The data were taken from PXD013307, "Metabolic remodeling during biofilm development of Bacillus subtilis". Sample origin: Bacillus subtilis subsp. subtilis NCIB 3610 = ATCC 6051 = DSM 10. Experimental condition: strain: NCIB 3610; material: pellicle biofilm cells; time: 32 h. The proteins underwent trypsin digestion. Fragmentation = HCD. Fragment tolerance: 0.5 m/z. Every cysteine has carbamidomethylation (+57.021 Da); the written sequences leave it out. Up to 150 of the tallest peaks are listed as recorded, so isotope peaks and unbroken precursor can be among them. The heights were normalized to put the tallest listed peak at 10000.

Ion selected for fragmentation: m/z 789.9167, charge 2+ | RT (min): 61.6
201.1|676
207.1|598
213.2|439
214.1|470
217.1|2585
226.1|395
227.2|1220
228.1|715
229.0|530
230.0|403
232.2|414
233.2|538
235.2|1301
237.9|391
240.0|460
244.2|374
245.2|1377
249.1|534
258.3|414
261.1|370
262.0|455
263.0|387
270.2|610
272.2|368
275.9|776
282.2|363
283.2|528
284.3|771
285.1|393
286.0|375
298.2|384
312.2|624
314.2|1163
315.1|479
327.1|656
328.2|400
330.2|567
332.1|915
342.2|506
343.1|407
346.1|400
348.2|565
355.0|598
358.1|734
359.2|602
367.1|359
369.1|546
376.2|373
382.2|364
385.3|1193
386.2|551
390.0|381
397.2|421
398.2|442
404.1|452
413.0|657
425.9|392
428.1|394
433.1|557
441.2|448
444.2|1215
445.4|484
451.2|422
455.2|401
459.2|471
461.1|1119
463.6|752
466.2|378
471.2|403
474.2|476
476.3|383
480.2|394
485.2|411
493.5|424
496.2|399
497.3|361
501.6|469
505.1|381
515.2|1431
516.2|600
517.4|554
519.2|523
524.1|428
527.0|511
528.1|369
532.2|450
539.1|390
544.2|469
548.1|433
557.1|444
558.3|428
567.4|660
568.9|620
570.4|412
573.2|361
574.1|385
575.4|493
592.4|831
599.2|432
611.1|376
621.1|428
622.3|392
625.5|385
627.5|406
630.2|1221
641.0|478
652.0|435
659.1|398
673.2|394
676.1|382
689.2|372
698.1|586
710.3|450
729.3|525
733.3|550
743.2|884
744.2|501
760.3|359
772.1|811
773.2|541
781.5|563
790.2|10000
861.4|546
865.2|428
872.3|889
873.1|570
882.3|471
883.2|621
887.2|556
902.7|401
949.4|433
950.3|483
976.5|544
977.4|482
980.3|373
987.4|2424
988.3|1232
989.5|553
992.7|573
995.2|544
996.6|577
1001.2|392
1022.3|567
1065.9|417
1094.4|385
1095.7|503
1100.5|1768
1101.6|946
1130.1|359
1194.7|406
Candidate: MLSFIDEIDAGLVR, very high
Modifications: none
Molecular formula: C70H115N17O22S
Error: +4.1 ppm
Cleavages seen: 9 of 13
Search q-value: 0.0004
Taxon: Bacillus subtilis
Order taken from the database: M1-L2, G11-R14
Ion assignments:
444.2,y4
515.2,y5
630.2,y6
743.2,y7
872.3,y8
987.4,y9
1100.5,y10
245.2,b2
332.1,b3
592.4,b5
949.4,b8
227.2,b2-H2O
314.2,b3-H2O
461.1,b4-H2O
574.1,b5-H2O
689.2,b6-H2O
217.1,a2
451.2,a4
445.4,y4 M+1
516.2,y5 M+1
744.2,y7 M+1
988.3,y9 M+1
1101.6,y10 M+1